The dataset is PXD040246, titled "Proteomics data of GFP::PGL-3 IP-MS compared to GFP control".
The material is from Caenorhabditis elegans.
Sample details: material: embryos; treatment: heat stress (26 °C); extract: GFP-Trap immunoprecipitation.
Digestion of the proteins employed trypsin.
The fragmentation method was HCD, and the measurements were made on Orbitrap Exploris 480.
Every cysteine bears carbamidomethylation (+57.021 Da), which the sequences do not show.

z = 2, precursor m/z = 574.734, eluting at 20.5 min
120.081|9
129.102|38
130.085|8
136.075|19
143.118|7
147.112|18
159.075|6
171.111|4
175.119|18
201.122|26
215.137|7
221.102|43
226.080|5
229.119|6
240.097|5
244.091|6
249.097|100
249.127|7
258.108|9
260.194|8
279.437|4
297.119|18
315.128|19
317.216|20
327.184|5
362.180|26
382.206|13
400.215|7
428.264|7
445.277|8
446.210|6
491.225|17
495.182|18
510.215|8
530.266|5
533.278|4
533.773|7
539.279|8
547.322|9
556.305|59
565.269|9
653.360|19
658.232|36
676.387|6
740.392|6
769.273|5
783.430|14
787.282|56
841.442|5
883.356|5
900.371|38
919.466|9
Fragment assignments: y1 175.119, y3 495.182, y4 658.232, y5 787.282, y6 900.371, b2 249.097, b3 362.180, b4 491.225, y5-H2O 769.273, y6-NH3 883.356, y7-H2O++ 510.215, a2 221.102, imm(Y) 136.075
Plausible peptides:
1. [Gln->pyro-Glu]-QHLEYCCR [high]
Modified residues: cyclisation to pyroglutamate on the N-terminus; Formula: C47H69N15O15S2; Calculated mass: 1147.4539 Da; Share of listed intensity explained: 47%; Protein: N-terminal acetyltransferase B complex subunit NAA25 homolog (cra-1, Q21986); Location: 714-721; Species: Caenorhabditis elegans